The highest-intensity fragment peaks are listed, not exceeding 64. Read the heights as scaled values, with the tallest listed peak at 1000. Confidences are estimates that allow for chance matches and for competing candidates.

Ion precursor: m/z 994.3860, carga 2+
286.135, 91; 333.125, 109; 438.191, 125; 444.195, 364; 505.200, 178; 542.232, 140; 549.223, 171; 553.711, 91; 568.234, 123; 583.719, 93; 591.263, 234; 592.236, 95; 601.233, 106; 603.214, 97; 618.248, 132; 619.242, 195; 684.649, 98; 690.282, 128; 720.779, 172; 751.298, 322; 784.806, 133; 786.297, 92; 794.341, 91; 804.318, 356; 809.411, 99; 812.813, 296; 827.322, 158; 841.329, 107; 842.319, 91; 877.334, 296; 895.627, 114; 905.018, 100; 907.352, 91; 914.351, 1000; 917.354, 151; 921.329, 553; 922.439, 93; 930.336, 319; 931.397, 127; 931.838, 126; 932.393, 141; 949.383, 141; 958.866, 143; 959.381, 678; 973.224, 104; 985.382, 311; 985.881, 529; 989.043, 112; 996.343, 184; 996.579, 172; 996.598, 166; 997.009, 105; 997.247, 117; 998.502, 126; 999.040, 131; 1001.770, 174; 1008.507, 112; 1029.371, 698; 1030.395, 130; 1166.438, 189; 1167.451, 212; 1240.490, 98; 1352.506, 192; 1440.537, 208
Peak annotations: y3+ +HC(cam)K (444.20), y4+ +F (591.26), y5+ +C(cam) (751.30), y6+ +Y (914.35), y7+ +D (1029.37), y8+ +H (1166.44), y8++ (583.72), y9+ +W (1352.51), y12++ +GQS (812.81), y13++ +E (877.33), y14++ +Y (958.87), b5+ (549.22), b8+ +SWH (959.38), b10++ +DY (619.24), b13++ +C(cam)FH (841.33), b14++ +C(cam) (921.33), b6-H2O+ (618.25), b7-H2O+ (804.32), a8+ (931.40), precursor-H2O++ (985.38), precursor-NH3++ (985.88), a8+ 13C (932.39), y8+ 13C (1167.45)
Candidate peptides:
#1 AYEGQSWHDYC(cam)FHC(cam)K (0.99)
Calculated monoisotopic mass: 1986.7778 Da
Error: -10.2 ppm
Matched intensity: 58%
Bond coverage: 13 of 14
Peptide ends: one end was not made by the enzyme
Order not fixed by the main ion series: G4-Q5

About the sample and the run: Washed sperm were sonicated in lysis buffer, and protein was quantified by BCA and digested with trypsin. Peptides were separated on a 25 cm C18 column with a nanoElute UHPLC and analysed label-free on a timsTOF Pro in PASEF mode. Sample details: organism: Macaca fascicularis; material: sperm. Proteolysis was carried out with trypsin. MS instrument: timsTOF Pro.